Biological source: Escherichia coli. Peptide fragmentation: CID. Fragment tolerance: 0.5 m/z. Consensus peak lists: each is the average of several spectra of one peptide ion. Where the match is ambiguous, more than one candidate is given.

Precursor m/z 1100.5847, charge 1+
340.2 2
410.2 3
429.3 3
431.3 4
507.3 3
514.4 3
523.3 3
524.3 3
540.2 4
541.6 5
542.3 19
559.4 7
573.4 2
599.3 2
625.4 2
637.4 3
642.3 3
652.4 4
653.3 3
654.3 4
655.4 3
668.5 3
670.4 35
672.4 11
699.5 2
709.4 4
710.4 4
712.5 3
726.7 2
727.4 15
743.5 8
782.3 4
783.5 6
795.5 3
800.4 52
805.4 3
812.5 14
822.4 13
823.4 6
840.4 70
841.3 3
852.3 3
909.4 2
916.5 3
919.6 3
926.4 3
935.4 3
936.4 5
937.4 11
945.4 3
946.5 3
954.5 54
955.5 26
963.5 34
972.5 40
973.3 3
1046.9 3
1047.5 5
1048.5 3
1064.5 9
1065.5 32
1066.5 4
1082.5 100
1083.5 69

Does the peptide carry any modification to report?
Nope.

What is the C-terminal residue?
It is lysine (K).

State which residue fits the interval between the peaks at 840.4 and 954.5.
Difference 114.1, in line with asparagine (N) (residue mass 114.0).

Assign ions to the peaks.
precursor-H2O at 1082.5, b8 at 840.4, b9 at 954.5, y8 at 800.4, b6 at 670.4, y9 at 963.5, b9 iso1 at 955.5, b5 at 542.3, b7 at 727.4, a8 at 812.5, b8-H2O at 822.4, y6 at 672.4, y7 at 743.5, b8-H2O iso1 at 823.4, b8 iso1 at 841.3

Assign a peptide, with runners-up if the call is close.
HYGALQGLNK (0.99)

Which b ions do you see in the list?
b5, b6, b7, b8 and b9.

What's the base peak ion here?
m/z 1082.5: precursor-H2O, the whole peptide after loss of water.

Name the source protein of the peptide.
2,3-bisphosphoglycerate-dependent phosphoglycerate mutase (gpmA, P62707), residues 91 to 100.